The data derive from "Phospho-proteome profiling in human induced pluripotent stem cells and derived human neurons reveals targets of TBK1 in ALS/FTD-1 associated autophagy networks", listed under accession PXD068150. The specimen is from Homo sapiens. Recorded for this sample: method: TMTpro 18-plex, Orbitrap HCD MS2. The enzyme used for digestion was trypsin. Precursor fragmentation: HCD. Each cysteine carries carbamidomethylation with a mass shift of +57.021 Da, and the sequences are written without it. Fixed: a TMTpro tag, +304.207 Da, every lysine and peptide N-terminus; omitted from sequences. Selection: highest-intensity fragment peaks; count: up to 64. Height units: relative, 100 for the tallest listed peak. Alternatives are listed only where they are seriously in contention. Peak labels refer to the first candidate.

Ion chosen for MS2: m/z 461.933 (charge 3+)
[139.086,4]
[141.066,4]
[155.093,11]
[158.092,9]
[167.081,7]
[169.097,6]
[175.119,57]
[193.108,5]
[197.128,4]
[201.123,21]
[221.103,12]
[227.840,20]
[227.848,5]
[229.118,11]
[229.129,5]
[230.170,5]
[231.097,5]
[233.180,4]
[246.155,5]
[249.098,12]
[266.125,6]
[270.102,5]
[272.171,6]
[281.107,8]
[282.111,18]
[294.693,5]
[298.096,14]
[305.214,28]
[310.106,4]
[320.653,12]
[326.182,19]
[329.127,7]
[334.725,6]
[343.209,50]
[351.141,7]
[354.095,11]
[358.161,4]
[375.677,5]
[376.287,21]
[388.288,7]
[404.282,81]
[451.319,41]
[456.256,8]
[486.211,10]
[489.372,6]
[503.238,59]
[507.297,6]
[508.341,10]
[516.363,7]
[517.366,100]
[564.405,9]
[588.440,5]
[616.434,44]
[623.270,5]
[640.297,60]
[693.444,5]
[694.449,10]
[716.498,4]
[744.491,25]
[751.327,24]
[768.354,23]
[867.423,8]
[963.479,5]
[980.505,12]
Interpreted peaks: 175.119: y1 +R | 246.155: y2 +A | 343.209: y3 +P | 503.238: y4 +C | 640.297: y5 +H | 320.653: y5++ | 768.354: y6 +Q | 867.423: y7 +V | 980.505: y8 +L | 404.282: b1 +V | 517.366: b2 +L | 616.434: b3 +V | 744.491: b4 +Q | 158.092: y1-NH3 | 229.129: y2-NH3 | 326.182: y3-NH3 | 486.211: y4-NH3 | 623.270: y5-NH3 | 751.327: y6-NH3 | 963.479: y8-NH3 | 376.287: a1 | 489.372: a2 | 588.440: a3 | 716.498: a4 | 456.256: prec-NH3+++ | 169.097: internal-PA | 266.125: internal-QH | 270.102: internal-HC-CO | 298.096: internal-HC | 329.127: internal-CPA | 305.214: intact tag
Suggested sequence: VLVQHCPAR
Certainty: 99%
Other contenders: none found
Molecular formula: C54[13C]7H103N17[15N]2O15S
Monoisotopic mass: 1382.7777 Da
Explained intensity: 71%
Residues whose order the peaks leave open: none